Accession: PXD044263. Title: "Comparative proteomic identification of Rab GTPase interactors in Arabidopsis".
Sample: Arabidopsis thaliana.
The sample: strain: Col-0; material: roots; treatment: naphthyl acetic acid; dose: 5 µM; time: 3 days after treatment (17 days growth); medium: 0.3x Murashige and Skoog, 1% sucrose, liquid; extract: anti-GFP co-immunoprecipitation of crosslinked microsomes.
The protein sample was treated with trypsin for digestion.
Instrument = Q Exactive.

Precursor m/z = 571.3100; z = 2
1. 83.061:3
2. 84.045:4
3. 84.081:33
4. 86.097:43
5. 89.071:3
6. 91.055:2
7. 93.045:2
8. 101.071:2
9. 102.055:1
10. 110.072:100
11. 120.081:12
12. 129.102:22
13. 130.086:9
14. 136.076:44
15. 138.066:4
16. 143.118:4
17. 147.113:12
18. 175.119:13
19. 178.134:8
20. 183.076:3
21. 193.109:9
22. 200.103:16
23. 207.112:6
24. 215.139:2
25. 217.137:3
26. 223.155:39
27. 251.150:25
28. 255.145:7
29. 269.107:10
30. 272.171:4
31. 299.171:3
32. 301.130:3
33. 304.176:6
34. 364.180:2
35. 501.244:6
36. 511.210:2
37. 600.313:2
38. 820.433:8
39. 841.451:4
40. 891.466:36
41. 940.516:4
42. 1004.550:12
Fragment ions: [(175.119, "y1 +R"), (272.171, "y2 +P"), (820.433, "y8"), (891.466, "y9 +A"), (1004.550, "y10 +L"), (251.150, "b2 +HL"), (255.145, "y2-NH3"), (304.176, "b3-H2O"), (223.155, "a2"), (86.097, "imm L/I"), (110.072, "imm H"), (120.081, "imm F")]
Match: HLASAGSVFPR
Confidence: 99%
Modifications: none; Calculated monoisotopic mass: 1140.6040 Da; Error: +1.3 ppm; Matched intensity: 57%; Backbone bonds with an ion: 5 of 10; Measured neutral mass: 1140.605 Da